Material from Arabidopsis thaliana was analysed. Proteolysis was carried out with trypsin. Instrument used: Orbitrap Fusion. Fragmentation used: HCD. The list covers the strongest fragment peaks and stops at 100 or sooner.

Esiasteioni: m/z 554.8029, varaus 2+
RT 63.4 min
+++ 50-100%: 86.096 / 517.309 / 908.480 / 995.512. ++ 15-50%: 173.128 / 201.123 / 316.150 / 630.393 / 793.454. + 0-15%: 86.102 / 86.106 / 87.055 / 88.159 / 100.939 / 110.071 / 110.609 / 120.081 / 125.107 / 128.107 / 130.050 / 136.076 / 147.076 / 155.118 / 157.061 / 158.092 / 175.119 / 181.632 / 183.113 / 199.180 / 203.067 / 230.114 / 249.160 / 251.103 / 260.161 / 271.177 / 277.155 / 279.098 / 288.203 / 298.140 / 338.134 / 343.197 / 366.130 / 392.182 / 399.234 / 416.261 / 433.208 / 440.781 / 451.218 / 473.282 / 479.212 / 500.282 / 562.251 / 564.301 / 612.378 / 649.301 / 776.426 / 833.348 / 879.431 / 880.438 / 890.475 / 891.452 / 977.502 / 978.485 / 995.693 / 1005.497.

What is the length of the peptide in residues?
It contains 9 residues.

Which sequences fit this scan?
ISDYITQLR, 99%

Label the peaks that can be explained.
86.096 → imm. L/I
995.512 → y8
908.480 → y7
517.309 → y4
630.393 → y5
793.454 → y6
173.128 → a2
201.123 → b2
316.150 → b3
136.076 → imm. Y
298.140 → b3-18
175.119 → y1
451.218 → a4
366.130 → int SDY
416.261 → y3
251.103 → int DY-28
977.502 → y8-18
479.212 → b4
288.203 → y2
279.098 → int DY
500.282 → y4-17
249.160 → int YI-28
183.113 → b2-18
271.177 → y2-17
203.067 → int SD
230.114 → int TQ
399.234 → y3-17
277.155 → int YI
978.485 → y8-17
343.197 → int ITQ
392.182 → int DYI
891.452 → y7-17
890.475 → y7-18
612.378 → y5-18
776.426 → y6-17
158.092 → y1-17

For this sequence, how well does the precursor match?
Error -1.1 ppm vs. calculated m/z 554.8035.

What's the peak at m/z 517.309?
That peak, m/z 517.309, is y4: the last 4 residues (TQLR), charge 1+.

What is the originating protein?
Ferritin-1, chloroplastic (FER1, Q39101), residues 230 to 238 (other genes whose proteins hold it: 2).